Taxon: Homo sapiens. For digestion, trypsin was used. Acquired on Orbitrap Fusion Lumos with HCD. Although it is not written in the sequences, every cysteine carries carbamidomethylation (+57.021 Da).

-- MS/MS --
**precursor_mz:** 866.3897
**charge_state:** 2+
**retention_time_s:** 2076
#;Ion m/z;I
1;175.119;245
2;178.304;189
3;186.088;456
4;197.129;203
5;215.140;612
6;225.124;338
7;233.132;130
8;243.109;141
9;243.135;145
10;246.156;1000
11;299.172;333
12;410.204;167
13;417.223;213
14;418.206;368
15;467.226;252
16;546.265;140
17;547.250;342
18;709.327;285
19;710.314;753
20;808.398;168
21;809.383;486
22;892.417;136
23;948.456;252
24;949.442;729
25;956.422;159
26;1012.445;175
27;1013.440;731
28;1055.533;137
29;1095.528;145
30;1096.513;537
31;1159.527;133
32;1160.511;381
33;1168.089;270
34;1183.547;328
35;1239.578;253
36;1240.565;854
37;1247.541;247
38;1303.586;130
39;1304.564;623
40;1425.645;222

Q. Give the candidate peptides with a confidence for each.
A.
1. ELGQGSFGM[Oxidation]VYEGN[Deamidated]AR (confidence 98%)

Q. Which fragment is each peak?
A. 175.119 = y1; 186.088 = int. GQ; 215.140 = a2; 225.124 = b2-H2O; 243.109 = int. GQG; 243.135 = b2; 246.156 = y2; 299.172 = int. LGQ; 410.204 = b4-H2O; 418.206 = y4; 467.226 = b5-H2O; 547.250 = y5; 710.314 = y6; 809.383 = y7; 892.417 = y8-CH4SO; 949.442 = y9-CH4SO; 956.422 = y8; 1013.440 = y9; 1096.513 = y10-CH4SO; 1160.511 = y10; 1183.547 = y11-CH4SO; 1240.565 = y12-CH4SO; 1247.541 = y11; 1304.564 = y12; 1425.645 = y14-CH4SO